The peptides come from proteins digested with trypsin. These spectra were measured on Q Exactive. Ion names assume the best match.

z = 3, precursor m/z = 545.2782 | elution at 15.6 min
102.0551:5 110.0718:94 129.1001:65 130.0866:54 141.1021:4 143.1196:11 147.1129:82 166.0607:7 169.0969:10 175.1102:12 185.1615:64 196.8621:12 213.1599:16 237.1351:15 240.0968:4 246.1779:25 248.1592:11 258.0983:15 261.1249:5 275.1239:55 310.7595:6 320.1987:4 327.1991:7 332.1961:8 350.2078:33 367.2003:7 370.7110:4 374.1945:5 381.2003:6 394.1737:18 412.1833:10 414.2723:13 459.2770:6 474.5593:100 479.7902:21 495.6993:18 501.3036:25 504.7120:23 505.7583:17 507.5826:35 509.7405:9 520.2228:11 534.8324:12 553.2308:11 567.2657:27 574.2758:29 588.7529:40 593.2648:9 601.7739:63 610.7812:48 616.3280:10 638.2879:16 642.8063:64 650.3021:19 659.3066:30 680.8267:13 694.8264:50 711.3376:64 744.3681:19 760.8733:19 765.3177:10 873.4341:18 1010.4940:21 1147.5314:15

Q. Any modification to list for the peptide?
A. No reportable modification.

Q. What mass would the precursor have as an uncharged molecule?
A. That works out to 1632.813 Da: (m/z − 1.00728) × 3.

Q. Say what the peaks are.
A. {"147.1129": "y1", "246.1779": "y2", "414.2723": "y4", "501.3036": "y5", "616.3280": "y6", "873.4341": "y8", "1010.4940": "y9", "1147.5314": "y10", "574.2758": "y10(2+)", "642.8063": "y11(2+)", "711.3376": "y12(2+)", "474.5593": "y12(3+)", "760.8733": "y13(2+)", "507.5826": "y13(3+)", "213.1599": "b2", "381.2003": "b6(2+)", "567.2657": "b9(2+)", "610.7812": "b10(2+)", "659.3066": "b11(2+)", "694.8264": "b12(2+)", "744.3681": "b13(2+)", "130.0866": "y1-NH3", "601.7739": "b10-H2O(2+)", "650.3021": "b11-H2O(2+)", "185.1615": "a2", "141.1021": "internal PA-CO", "169.0969": "internal PA", "237.1351": "internal VH", "275.1239": "internal HH", "374.1945": "internal VHH", "412.1833": "internal HHH", "102.0551": "imm E", "110.0718": "imm H"}

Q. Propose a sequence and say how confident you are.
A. IVHHHHEQDSPAVK [confident, 99%]